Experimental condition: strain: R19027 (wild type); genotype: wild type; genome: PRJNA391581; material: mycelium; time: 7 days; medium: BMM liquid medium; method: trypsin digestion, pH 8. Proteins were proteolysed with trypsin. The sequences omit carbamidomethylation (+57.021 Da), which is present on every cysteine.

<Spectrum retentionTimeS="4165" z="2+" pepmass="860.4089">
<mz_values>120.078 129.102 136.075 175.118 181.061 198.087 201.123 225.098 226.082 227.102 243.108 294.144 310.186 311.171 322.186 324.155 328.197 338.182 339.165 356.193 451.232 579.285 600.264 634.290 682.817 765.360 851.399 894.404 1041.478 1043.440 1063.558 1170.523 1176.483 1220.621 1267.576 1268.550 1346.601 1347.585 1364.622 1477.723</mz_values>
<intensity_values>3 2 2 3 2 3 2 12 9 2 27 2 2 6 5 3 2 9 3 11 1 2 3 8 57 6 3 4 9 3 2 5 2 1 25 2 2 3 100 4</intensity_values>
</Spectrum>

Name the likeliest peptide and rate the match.
1. QNIPPEFEWQEFR [0.99]

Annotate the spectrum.
120.078 Imm-F | 175.118 y1 | 225.098 b2-H2O | 226.082 b2-NH3 | 227.102 internal PE | 243.108 b2 | 322.186 y2 | 324.155 internal PPE | 328.197 a3 | 338.182 b3-H2O | 339.165 b3-NH3 | 356.193 b3 | 451.232 y3 | 579.285 y4 | 600.264 internal PPEFE | 634.290 y9^2 | 682.817 y10^2 | 765.360 y5 | 851.399 prec-H2O^2 | 894.404 y6 | 1041.478 y7 | 1170.523 y8 | 1267.576 y9 | 1346.601 y10-H2O | 1347.585 y10-NH3 | 1364.622 y10 | 1477.723 y11